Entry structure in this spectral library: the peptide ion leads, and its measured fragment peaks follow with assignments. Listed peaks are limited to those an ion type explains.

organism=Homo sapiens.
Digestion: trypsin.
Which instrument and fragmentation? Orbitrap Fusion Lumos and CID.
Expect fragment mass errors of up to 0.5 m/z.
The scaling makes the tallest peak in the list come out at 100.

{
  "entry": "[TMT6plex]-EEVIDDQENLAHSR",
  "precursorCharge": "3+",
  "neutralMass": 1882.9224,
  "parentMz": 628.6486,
  "ms2": [[262.04, 28, "y2"], [399.15, 74, "y3"], [400.19, 22, "y3 isotope"], [477.85, 29, "y8++"], [488.21, 19, "b2"], [535.57, 67, "y9++"], [587.31, 94, "b3"], [594.49, 35, "b8++"], [697.39, 56, "y6"], [700.41, 96, "b4"], [701.41, 56, "b4 isotope"], [708.25, 100, "b10++"], [815.42, 58, "b5"], [826.37, 44, "y7"], [855.90, 24, "b13++"], [930.42, 51, "b6"]]
}
Reliability: 99%

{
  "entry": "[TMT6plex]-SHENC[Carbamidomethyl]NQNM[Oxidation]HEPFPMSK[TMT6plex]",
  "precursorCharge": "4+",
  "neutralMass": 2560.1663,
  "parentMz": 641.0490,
  "ms2": [[346.35, 44, "y4++"], [376.28, 7, "y1"], [463.30, 35, "y2"], [464.28, 9, "y2 isotope"], [543.12, 42, "b11+++"], [569.36, 13, "b12-H2O+++ or y12+++"], [575.52, 18, "b12+++"], [583.39, 4, "b3"], [594.31, 18, "y3"], [595.29, 6, "y3 isotope"], [624.68, 96, "b13+++"], [656.94, 14, "b14+++"], [691.36, 41, "y4"], [692.36, 17, "y4 isotope"], [813.76, 11, "b11++"], [936.14, 100, "b13++"]]
}
Reliability: 99%

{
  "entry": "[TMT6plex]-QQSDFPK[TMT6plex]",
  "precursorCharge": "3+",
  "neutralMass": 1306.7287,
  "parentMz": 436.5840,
  "ms2": [[237.13, 76, "y2++"], [310.70, 23, "y3++"], [344.63, 10, "b4++"], [376.23, 27, "y1"], [377.28, 2, "y1 isotope"], [412.08, 16, "y5++"], [418.20, 77, "b5++"], [430.53, 16, "precursor-H2O+++"], [473.27, 100, "y2"], [474.30, 7, "y2 isotope"], [486.25, 4, "b2"], [573.26, 3, "b3"], [620.33, 5, "y3"], [688.34, 49, "b4"], [689.41, 4, "b4 isotope"], [835.39, 35, "b5"], [836.37, 4, "b5 isotope"]]
}
Reliability: 98%

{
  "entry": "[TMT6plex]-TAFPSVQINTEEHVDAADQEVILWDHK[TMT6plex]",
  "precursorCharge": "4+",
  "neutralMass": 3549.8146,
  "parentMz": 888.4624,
  "ms2": [[376.30, 42, "y1"], [407.83, 34, "y4++"], [464.30, 20, "y5++"], [513.30, 84, "y2"], [549.25, 39, "b3"], [594.37, 22, "b9++"], [628.31, 52, "y3"], [669.22, 45, "y15+++"], [788.99, 28, "y18+++"], [814.42, 95, "y4"], [815.41, 40, "y4 isotope"], [827.68, 100, "y12++"], [832.45, 20, "b6"], [833.67, 22, "b13-H2O++"], [842.60, 57, "b13++"], [927.61, 50, "y5"], [934.61, 52, "y14++"], [949.82, 65, "b15++"], [960.59, 43, "b7"], [961.66, 23, "b7 isotope"], [985.23, 66, "b16++"], [1001.77, 39, "y24+++"], [1002.86, 42, "y15++"], [1020.75, 76, "b17++"], [1040.68, 37, "y6"], [1067.86, 27, "y16++"], [1073.68, 25, "b8"], [1074.70, 22, "b8 isotope"], [1078.25, 51, "b18++"], [1132.23, 25, "y17++"], [1142.09, 30, "b19++"], [1182.99, 39, "y18++"], [1206.90, 80, "b20++"], [1240.09, 28, "y19++"], [1256.50, 77, "b21++"], [1312.87, 75, "b22++"], [1369.47, 37, "b23++"], [1417.78, 22, "b11"], [1519.94, 27, "b25++"], [1546.78, 24, "b12"]]
}
Reliability: 99%

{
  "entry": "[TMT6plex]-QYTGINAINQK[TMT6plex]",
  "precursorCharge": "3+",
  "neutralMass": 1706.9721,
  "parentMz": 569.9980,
  "ms2": [[309.78, 13, "y3++"], [366.19, 4, "y4++"], [376.29, 26, "y1"], [377.23, 8, "y1 isotope"], [401.84, 4, "y5++"], [453.83, 9, "b6++"], [458.83, 6, "y6++"], [487.32, 3, "y2-NH3"], [489.31, 100, "b7++"], [504.32, 18, "y2"], [505.33, 5, "y2 isotope"], [545.88, 80, "b8++"], [564.08, 23, "precursor-H2O+++"], [601.37, 20, "y3-NH3"], [602.24, 4, "y3-NH3 isotope"], [602.97, 5, "b9++"], [618.40, 74, "y3"], [619.41, 8, "y3 isotope"], [666.94, 21, "b10++ or y10-H2O++"], [679.34, 4, "b4"], [714.47, 9, "y4-NH3"], [731.46, 7, "y4"], [792.49, 9, "b5"], [906.44, 6, "b6"], [977.48, 24, "b7"], [978.47, 5, "b7 isotope"], [1090.60, 10, "b8"]]
}
Reliability: 99%